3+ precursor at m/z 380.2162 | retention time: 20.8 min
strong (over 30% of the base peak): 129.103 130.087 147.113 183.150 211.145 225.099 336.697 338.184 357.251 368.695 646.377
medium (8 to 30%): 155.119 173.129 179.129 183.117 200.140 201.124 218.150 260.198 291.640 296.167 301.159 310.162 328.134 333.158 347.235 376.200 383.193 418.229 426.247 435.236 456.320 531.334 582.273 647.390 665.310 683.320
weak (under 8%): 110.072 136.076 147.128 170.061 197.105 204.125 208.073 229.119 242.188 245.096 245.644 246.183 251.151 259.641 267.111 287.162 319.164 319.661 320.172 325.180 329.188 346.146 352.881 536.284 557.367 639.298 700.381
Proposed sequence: SHLPM(+15.99)TVPIK 0.99
Modifications: oxidation on M5; Elemental formula: C51H87N13O14S; Precursor error: +4.5 ppm; Explained intensity: 62%; Taxon: Saccharomyces cerevisiae; Neutral mass: 1137.627 Da; Peptide ends: one end was not made by the enzyme; Residues the ladder does not order: S1-H2
Peak assignments: 110.07 (imm. H); 129.10 (y1-H2O); 130.09 (y1-NH3); 147.11 (y1); 173.13 (int(TV-CO)); 179.13 (y3^2+); 183.15 (int(LP-CO)); 197.11 (a2); 201.12 (int(TV)); 211.15 (int(LP)); 225.10 (b2); 242.19 (y2-H2O); 245.10 (int(PM(+15.99))); 251.15 (int(HL)); 260.20 (y2); 291.64 (b5^2+); 320.17 (b3-H2O); 328.13 (int(PM(+15.99)T-H2O)); 333.16 (b6-H2O^2+); 338.18 (b3); 346.15 (int(PM(+15.99)T)); 357.25 (y3); 435.24 (b4); 456.32 (y4); 557.37 (y5); 582.27 (b5); 665.31 (b6-H2O); 683.32 (b6)

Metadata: The sample was prepared from Saccharomyces cerevisiae. The sample: material: mitochondria; genotype: wild type; method: Orbitrap Exploris 480, DDA positive mode. The peptides come from proteins digested with trypsin. How were the ions fragmented? By HCD.